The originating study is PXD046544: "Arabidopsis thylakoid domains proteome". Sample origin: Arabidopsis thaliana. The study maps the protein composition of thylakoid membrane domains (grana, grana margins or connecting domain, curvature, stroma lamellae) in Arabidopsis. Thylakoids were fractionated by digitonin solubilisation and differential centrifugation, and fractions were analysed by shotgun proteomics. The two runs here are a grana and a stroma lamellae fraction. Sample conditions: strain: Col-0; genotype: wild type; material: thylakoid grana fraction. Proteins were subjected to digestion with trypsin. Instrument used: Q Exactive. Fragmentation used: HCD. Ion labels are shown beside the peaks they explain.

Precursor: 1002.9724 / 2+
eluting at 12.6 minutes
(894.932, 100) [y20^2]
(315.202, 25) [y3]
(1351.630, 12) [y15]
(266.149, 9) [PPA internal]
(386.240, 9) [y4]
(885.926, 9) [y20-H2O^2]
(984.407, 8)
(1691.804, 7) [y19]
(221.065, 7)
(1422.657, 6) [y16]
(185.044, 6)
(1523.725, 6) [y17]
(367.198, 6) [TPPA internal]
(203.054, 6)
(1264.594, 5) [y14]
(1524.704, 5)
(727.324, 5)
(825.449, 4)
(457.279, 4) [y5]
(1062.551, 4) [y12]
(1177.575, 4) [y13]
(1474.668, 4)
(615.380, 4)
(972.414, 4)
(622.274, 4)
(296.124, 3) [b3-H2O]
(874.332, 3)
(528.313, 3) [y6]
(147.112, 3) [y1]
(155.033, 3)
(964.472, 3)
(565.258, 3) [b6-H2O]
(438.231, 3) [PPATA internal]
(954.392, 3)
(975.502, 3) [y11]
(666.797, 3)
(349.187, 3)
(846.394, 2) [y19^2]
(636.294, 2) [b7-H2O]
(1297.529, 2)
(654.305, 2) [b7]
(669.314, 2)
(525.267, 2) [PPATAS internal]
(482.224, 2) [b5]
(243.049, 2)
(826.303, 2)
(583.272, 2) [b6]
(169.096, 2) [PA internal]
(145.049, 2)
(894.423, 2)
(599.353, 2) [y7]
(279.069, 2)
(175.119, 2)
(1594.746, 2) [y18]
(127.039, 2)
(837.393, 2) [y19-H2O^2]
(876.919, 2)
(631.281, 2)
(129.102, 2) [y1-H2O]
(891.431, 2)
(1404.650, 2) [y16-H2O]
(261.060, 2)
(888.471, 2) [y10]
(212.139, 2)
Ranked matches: {"DTPPATASSDSSSTTAAAAPAK": 0.99}
Elemental formula: C81H133N23O36
Precursor error: +0.9 ppm
Explained intensity: 72%
Precursor neutral mass: 2003.930 Da
Termini: one end was not made by the enzyme